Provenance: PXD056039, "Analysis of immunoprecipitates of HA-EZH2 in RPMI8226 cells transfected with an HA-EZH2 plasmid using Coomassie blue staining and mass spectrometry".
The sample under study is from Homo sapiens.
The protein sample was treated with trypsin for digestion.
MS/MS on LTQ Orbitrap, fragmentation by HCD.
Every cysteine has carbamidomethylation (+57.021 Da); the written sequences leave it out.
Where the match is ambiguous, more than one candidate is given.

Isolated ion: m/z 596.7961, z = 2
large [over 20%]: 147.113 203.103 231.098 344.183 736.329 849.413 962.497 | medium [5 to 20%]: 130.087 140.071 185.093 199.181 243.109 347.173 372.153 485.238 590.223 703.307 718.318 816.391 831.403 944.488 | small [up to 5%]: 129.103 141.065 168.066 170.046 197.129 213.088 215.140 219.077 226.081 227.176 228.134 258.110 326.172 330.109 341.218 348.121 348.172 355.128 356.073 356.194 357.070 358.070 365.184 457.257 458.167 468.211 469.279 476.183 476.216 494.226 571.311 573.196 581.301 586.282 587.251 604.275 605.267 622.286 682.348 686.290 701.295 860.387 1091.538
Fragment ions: y1 (147.11), y2 (365.18), y3 (494.23), y4 (622.29), y5 (736.33), y6 (849.41), y7 (962.50), y8 (1091.54), b2 (231.10), b3 (344.18), b5 (571.31), y1-18 (129.10), y1-17 (130.09), y2-18 (347.17), y3-18 (476.22), y4-18 (604.28), y5-18 (718.32), y6-18 (831.40), y7-18 (944.49), b2-18 (213.09), b3-18 (326.17), b6-17 (682.35), a2 (203.10), int. IL-28 (199.18), int. IL (227.18), int. LN (228.13), int. NQ (243.11), int. QE (258.11), int. EW[+31.9898]-18 (330.11), int. ILN (341.22), int. EW[+31.9898] (348.12), int. LNQ (356.19), int. NQE (372.15), int. ILNQ (469.28), int. LNQE (485.24), int. NQEW[+31.9898] (590.22)
Top candidate: TEILNQEW[+31.9898]K (prob. 90%)
Modified residues: dioxidation on W8
Calculated monoisotopic mass: 1191.5772 Da
Matched intensity: 84%
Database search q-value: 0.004
From protein: Histone-lysine N-methyltransferase EZH2 (EZH2, Q15910)
Residues: 53-61
Species: Homo sapiens
Order not shown by the fragments: none